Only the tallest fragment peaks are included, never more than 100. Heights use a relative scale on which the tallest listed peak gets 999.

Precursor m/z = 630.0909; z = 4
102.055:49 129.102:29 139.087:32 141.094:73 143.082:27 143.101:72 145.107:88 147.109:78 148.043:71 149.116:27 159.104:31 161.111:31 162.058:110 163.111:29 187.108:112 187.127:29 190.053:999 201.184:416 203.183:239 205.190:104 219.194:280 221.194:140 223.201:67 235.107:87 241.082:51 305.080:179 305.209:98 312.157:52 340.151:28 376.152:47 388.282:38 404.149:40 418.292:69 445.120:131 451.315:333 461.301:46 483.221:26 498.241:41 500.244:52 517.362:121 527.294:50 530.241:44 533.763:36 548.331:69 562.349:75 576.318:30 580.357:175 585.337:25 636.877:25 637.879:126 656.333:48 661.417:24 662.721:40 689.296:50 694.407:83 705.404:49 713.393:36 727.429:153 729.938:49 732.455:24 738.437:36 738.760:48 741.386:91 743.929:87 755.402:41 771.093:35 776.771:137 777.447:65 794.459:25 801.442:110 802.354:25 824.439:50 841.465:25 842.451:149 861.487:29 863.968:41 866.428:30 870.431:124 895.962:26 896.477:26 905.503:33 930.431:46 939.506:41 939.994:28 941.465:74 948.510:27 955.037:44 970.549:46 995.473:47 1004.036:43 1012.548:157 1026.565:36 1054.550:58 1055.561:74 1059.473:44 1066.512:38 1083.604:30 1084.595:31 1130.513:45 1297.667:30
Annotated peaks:
- 102.055: E immonium
- 162.058: a1
- 190.053: b1
- 241.082: b2-CH4SO
- 305.080: b2
- 305.209: intact tag
- 340.151: b3-CH4SO
- 376.152: a3
- 404.149: b3
- 451.315: y1
- 500.244: internal-DVER
- 527.294: internal-ERLQ
- 530.241: b8 2+
- 562.349: y2-H2O
- 580.357: y2
- 637.879: y5 2+
- 661.417: internal-LK(itraq8)D
- 689.296: b5
- 705.404: y12 3+
- 727.429: y3
- 729.938: y7 2+
- 732.455: internal-ALK(itraq8)D
- 738.437: y13 3+
- 738.760: y13 3+ 13C
- 776.771: y14 3+
- 794.459: y8 2+
- 824.439: y4-H2O
- 842.451: y4
- 866.428: b7-CH4SO
- 895.962: b12 2+
- 896.477: b12 2+ 13C
- 930.431: b7
- 995.473: b8-CH4SO
- 1059.473: b8
- 1066.512: b9-CH4SO
- 1130.513: b9
Leading candidate: (ac)-M(ox)DVERLQEALK(itraq8)DFEK(itraq8)
Confidence: very high
Modified residues: acetylation on the N-terminus, oxidation on M1, an iTRAQ 8-plex tag on K11 and an iTRAQ 8-plex tag on K15 | Precursor mass error: -2.4 ppm | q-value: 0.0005 | Order not fixed by the main ion series: E4-R5, L6-Q7

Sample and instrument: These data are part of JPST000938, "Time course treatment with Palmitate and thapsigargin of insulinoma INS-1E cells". The sample under study is from Rattus rattus. Sample conditions: material: INS-1E insulinoma cells; strain: INS-1E. Proteins were subjected to digestion with trypsin. The measurements used LTQ Orbitrap Velos as the mass spectrometer and HCD for fragmentation.